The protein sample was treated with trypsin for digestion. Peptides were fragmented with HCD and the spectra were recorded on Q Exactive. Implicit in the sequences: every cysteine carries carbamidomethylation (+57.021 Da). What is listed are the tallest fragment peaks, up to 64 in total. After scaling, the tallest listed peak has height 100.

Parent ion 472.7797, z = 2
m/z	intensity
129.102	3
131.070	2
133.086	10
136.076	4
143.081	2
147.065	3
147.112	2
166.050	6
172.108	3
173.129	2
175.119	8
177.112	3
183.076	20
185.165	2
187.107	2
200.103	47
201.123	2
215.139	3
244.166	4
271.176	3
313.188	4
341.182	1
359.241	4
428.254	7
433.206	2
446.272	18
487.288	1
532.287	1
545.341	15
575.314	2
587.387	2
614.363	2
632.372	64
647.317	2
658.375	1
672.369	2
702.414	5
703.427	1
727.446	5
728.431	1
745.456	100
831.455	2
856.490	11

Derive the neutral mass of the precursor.
The m/z less the proton mass (1.00728), all multiplied by 2, is 943.545 Da.

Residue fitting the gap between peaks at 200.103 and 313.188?
That is a gap of 113.085, so it matches leucine or isoleucine (L/I) (residue mass 113.084).

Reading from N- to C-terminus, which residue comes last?
Arginine (R).

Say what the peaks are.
{"y1+": 175.12, "y3+": 359.24, "y4+": 446.27, "y5+": 545.34, "y6+": 632.37, "y7+": 745.46, "b2+": 200.10, "b3+": 313.19, "y2-NH3+": 271.18, "y6-H2O+": 614.36, "y7-H2O+": 727.45, "y7-NH3+": 728.43, "y8-NH3+": 856.49, "b2-NH3+": 183.08, "a2+": 172.11, "int LS-CO": 173.13, "int SV": 187.11, "int LS": 201.12}

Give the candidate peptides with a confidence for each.
AQLSVSAIR (prob. 99%)

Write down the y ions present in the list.
y1, y3, y4, y5, y6 and y7.

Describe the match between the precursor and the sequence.
m/z (calc) = 472.7798; error = -0.2 ppm.